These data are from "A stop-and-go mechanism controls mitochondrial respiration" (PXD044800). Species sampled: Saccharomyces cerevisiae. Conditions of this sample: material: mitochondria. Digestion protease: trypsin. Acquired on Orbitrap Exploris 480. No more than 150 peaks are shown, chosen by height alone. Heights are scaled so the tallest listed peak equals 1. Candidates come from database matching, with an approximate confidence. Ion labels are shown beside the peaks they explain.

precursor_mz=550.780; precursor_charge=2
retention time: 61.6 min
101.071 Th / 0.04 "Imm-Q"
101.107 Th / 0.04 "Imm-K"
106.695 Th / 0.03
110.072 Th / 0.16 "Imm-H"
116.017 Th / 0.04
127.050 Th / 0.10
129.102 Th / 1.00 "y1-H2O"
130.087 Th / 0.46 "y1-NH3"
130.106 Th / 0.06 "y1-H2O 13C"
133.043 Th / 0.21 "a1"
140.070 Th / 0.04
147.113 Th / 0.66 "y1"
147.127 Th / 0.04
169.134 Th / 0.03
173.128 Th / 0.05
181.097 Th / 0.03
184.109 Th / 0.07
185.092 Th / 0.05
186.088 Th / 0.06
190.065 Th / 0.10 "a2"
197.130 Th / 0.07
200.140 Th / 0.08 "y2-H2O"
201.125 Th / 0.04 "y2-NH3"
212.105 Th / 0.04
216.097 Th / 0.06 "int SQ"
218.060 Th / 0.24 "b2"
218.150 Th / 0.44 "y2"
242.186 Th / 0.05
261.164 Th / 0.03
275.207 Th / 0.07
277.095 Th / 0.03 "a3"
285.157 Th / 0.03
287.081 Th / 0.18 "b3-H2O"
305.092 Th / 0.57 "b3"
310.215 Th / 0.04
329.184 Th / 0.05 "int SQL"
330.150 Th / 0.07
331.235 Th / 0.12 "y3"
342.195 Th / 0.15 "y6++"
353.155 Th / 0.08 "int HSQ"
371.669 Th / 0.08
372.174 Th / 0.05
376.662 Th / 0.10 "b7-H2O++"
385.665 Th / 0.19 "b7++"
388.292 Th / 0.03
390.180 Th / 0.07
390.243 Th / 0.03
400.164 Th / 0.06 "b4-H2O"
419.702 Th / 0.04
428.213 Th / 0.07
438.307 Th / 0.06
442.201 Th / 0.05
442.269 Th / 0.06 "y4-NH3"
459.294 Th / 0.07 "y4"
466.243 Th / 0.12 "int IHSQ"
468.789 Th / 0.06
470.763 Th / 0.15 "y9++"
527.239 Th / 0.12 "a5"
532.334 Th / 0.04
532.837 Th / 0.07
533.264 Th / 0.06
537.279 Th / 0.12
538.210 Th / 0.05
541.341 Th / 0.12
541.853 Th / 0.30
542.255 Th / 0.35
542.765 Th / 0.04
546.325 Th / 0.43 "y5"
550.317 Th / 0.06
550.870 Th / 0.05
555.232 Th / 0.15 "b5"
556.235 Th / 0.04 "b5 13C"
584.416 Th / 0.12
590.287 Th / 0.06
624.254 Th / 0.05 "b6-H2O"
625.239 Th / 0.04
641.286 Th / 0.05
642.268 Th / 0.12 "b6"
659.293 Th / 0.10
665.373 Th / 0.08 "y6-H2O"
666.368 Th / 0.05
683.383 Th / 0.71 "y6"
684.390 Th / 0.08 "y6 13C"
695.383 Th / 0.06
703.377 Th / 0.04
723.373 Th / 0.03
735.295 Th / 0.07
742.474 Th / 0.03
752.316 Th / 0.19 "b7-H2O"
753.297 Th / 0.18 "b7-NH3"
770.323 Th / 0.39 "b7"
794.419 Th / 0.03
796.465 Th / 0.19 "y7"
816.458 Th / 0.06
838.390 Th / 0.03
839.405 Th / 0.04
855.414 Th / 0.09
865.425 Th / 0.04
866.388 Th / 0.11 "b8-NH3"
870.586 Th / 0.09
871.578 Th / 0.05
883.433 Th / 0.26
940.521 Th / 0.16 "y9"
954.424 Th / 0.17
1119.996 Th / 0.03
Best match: C[+57.0215]GSIHSQLAK
Confidence: almost certain
Modifications: carbamidomethylation on C1
Explained intensity: 66%
Bond coverage: 9 of 9
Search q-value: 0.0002
Organism: Saccharomyces cerevisiae
Precursor neutral mass: 1099.545 Da